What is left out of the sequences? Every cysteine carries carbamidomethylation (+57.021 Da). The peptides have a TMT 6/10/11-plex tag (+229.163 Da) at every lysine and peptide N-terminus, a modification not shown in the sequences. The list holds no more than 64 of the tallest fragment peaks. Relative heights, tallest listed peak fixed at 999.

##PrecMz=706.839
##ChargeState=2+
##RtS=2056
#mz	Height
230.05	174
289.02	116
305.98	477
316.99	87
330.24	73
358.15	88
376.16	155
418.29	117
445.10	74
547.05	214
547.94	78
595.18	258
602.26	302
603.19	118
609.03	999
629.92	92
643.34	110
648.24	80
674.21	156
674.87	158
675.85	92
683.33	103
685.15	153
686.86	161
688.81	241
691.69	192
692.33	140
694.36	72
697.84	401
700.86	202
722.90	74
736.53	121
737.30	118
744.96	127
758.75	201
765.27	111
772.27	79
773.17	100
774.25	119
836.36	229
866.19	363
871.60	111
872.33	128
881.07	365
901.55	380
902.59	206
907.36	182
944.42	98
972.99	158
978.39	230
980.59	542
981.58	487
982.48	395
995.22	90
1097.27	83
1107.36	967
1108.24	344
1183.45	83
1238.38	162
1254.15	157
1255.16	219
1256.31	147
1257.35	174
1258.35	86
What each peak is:
305.98  y2
316.99  b1
418.29  b2
547.05  b3
547.94  b3 isotope
648.24  b4
697.84  precursor-H2O++
765.27  y7
836.36  b6
866.19  y8
907.36  b7
978.39  b8
995.22  y9
1107.36  b9
1108.24  b9 isotope
1238.38  b10
Sequence: STETGMAAEMR
Probability: 0.99
Other possibilities: none found
Modified residues: only the fixed ones
Molecular formula: C53[13C]4H98N15[15N]O21S2
Matched intensity: 31%
Cleavages seen: 9 of 10
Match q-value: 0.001
Stretches of unproven order: G5-M6

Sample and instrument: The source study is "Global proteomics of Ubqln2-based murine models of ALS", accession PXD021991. Species in the dataset: Homo sapiens and Mus musculus. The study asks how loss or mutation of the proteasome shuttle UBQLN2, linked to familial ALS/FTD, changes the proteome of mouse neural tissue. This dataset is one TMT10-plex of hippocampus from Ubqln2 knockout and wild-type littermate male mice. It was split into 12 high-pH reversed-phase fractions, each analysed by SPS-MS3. Experimental condition: material: hippocampus; tmt channels: Ubqln2 knockout and wild type littermates mixed; method: TMT10-plex SPS-MS3, Orbitrap Fusion; fraction: 6. Protease for the digest: trypsin. The spectra were recorded with CID fragmentation. Fragments were measured at unit resolution, so match them within 0.5 m/z.